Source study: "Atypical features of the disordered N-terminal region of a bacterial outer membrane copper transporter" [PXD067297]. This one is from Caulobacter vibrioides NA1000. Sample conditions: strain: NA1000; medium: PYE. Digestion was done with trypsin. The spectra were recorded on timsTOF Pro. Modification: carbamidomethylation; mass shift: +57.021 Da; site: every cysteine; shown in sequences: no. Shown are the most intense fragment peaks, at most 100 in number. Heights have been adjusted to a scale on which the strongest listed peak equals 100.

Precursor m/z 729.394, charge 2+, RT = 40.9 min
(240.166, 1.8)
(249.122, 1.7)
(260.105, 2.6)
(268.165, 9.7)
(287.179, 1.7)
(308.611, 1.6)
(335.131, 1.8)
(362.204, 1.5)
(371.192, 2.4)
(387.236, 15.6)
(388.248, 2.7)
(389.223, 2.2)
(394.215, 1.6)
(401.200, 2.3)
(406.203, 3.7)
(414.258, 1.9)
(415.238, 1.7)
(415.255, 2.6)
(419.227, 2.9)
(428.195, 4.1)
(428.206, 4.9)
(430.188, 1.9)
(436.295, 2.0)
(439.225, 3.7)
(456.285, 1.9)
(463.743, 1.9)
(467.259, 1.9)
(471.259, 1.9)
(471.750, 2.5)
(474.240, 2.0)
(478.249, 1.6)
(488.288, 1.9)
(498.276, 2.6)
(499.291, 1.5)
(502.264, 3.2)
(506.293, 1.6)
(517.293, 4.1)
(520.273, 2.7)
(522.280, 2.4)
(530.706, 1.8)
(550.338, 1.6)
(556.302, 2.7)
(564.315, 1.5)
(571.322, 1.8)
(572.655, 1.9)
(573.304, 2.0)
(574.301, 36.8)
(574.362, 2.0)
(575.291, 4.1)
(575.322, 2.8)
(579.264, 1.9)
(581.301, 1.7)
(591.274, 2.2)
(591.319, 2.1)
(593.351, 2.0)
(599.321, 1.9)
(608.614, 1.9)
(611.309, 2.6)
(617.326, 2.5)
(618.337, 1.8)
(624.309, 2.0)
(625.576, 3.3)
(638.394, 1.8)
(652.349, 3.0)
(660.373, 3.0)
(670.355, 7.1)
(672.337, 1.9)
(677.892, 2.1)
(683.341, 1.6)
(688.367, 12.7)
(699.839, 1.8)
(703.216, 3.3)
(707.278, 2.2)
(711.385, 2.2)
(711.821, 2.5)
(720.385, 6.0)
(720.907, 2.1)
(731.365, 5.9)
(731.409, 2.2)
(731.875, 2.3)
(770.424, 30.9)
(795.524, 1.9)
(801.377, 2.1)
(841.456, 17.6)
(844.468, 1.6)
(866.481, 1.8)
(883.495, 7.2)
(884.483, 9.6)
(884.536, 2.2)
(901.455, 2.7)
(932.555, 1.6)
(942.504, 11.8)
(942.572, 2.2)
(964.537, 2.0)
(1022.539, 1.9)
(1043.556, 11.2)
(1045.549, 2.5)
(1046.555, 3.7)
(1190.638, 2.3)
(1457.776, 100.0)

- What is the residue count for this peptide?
  Residues: 14.

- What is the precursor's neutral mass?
  A neutral mass of 1456.773 Da follows from (m/z − 1.00728) × 2.

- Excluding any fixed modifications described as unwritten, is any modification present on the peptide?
  No modifications to list.

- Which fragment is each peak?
  574.301: y5 | 770.424: y7 | 841.456: y8 | 942.504: y9 | 471.750: y9(2+) | 1043.556: y10 | 522.280: y10(2+) | 1190.638: y11 | 652.349: y12(2+) | 268.165: b3 | 415.238: b4 | 617.326: b6 | 688.367: b7 | 884.483: b9 | 498.276: b5-H2O | 599.321: b6-H2O | 670.355: b7-H2O | 866.481: b9-H2O | 240.166: a3 | 387.236: a4 | 660.373: a7 | 720.385: precursor-H2O(2+) | 1457.776: precursor | 362.204: int LFT | 371.192: int TTAP | 419.227: int GLFT | 428.195: int PAMQ

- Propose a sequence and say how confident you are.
  PGLFTTAPVPAMQK
Probability: 0.99
Other candidates: nothing close